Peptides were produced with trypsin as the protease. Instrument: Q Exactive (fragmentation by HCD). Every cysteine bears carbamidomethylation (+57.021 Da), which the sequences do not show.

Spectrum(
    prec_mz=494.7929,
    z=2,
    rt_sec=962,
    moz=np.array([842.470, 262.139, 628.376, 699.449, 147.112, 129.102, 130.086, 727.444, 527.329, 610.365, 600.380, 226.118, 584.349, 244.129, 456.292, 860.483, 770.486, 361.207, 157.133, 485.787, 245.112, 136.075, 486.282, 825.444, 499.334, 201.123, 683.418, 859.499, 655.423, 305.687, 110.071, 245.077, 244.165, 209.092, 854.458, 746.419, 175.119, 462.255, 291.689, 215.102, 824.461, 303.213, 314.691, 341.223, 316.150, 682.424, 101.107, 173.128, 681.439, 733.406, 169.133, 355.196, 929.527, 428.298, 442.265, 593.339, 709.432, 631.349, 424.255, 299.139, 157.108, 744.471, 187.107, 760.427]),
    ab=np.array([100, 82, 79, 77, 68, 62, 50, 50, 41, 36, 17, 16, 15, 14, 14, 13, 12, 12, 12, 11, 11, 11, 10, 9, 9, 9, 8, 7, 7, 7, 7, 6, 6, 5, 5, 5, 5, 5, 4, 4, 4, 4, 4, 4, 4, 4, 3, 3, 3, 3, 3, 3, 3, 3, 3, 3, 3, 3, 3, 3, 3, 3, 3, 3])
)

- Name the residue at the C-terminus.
  K, lysine.

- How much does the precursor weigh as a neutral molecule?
  The neutral mass is 987.571 Da, from (m/z − 1.00728) × 2.

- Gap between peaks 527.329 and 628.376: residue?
  The observed gap, 101.047, agrees with the residue mass of threonine (T), 101.048.

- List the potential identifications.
    RVSLATVDK [99%]

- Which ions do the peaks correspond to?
  101.107: immonium K
129.102: y1-H2O
130.086: y1-NH3
147.112: y1
173.128: int SL-CO
187.107: int VS
201.123: int SL
215.102: int VD
244.129: y2-H2O
245.112: y2-NH3
262.139: y2
305.687: b6-H2O^2
314.691: b6^2
316.150: int TVD
361.207: y3
428.298: a4
456.292: b4
462.255: y4
485.787: prec-H2O^2
486.282: prec-NH3^2
499.334: a5
527.329: b5
600.380: a6
610.365: b6-H2O
628.376: b6
699.449: a7
709.432: b7-H2O
727.444: b7
733.406: y7
824.461: b8-H2O
825.444: b8-NH3
842.470: b8

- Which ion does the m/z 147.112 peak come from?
  It is y1 at m/z 147.112: the last residue (K), charge 1+.